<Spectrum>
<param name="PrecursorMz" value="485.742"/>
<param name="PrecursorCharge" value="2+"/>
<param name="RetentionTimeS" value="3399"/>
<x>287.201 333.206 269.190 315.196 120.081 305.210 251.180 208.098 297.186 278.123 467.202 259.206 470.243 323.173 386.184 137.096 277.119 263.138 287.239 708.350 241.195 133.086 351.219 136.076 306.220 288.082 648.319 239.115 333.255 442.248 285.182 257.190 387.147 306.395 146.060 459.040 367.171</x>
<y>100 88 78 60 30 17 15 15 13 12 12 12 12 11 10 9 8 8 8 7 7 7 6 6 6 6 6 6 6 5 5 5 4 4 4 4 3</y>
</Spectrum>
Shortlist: not identified
Measured neutral mass: 969.469 Da

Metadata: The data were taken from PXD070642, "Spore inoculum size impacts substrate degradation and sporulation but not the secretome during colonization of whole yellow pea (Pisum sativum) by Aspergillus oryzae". The study's record names Lathyrus oleraceus and Aspergillus oryzae RIB40. Recorded for this sample: material: aqueous extract of colonized pea; time: 7 days; medium: whole yellow pea (solid-state fermentation). The peptides result from digestion with trypsin. Measured on Orbitrap Exploris 480.